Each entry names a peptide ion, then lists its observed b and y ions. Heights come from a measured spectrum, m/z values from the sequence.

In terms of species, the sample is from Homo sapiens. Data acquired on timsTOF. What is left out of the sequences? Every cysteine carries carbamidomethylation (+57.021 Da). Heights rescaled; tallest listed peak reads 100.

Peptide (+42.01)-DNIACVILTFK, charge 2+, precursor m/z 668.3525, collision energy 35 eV
272.088 84 b2
385.172 72 b3
395.229 48 y3
508.313 32 y4
616.240 48 b5
621.397 53 y5
720.465 63 y6
880.496 30 y7
951.533 42 y8
1064.617 100 y9

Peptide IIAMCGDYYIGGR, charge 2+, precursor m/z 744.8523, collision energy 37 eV
227.175 68 b2
289.162 47 y3
298.213 68 b3
402.246 47 y4
429.253 35 b4
565.309 47 y5
589.284 66 b5
728.373 40 y6
761.332 54 b7
843.400 22 y7
900.421 97 y8
924.395 32 b8
1060.452 100 y9
1191.492 59 y10
1200.543 20 b10
1262.529 59 y11
1375.613 18 y12

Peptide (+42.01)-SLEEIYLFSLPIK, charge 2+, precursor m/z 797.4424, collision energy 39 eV
357.250 40 y3
372.177 70 b3
470.334 100 y4
501.219 52 b4
557.366 40 y5
614.303 40 b5
704.434 52 y6
777.367 56 b6
890.451 23 b7
980.582 36 y8
1093.666 15 y9
1222.708 34 y10
1351.751 52 y11

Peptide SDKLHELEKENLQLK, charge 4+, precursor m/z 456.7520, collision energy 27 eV
291.156 80 b5^2
476.740 72 b8^2
501.340 43 y4
557.827 31 y9^2
605.309 79 b10^2
615.382 37 y5
622.348 95 y10^2
710.347 100 b6
718.873 74 b12^2
744.425 34 y6
872.520 35 y7
1001.563 34 y8

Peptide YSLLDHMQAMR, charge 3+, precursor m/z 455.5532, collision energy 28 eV
306.159 43 y2
377.197 40 y3
387.181 61 y6^2
444.694 47 y7^2
501.236 44 y8^2
505.255 66 y4
557.778 100 y9^2
592.298 36 b5
601.294 50 y10^2
636.296 50 y5
729.357 38 b6
773.355 54 y6
888.381 39 y7
1001.466 36 y8

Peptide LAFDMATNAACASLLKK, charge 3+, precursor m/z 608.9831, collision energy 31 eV
275.208 52 y2
388.292 45 y3
447.224 55 b4
501.376 25 y4
538.300 100 y10^2
588.408 29 y5
588.824 67 y11^2
624.342 42 y12^2
649.301 35 b6
659.445 40 y6
689.863 41 y13^2
747.376 42 y14^2
750.349 30 b7
819.476 76 y7
820.910 79 y15^2
856.429 56 y16^2
864.392 37 b8
890.513 54 y8
935.429 29 b9
961.550 27 y9
1006.466 47 b10
1075.593 21 y10
1176.641 19 y11
1237.534 42 b12

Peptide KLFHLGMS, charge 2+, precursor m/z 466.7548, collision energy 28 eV
294.112 25 y3
389.255 24 b3
407.196 10 y4
526.314 93 b4
544.255 100 y5
639.398 70 b5
691.323 88 y6
696.419 68 b6
804.407 30 y7
827.460 31 b7

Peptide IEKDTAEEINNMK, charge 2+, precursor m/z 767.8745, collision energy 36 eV
371.229 100 b3
392.196 66 y3
486.256 72 b4
506.239 71 y4
619.323 39 y5
658.341 61 b6
748.366 82 y6
877.408 55 y7
916.426 49 b8
948.445 46 y8
1029.510 58 b9
1049.493 46 y9
1164.520 39 y10
1257.596 39 b11

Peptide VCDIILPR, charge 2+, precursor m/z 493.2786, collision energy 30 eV
260.106 23 b2
272.172 11 y2
375.133 20 b3
385.256 17 y3
488.217 14 b4
498.340 43 y4
601.301 13 b5
611.424 78 y5
726.451 100 y6
886.482 23 y7

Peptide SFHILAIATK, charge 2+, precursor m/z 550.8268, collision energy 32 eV
235.108 22 b2
248.160 45 y2
319.198 55 y3
372.167 94 b3
432.282 17 y4
485.251 44 b4
503.319 31 y5
598.335 30 b5
616.403 100 y6
669.372 41 b6
729.487 78 y7
782.456 45 b7
853.493 40 b8
866.546 49 y8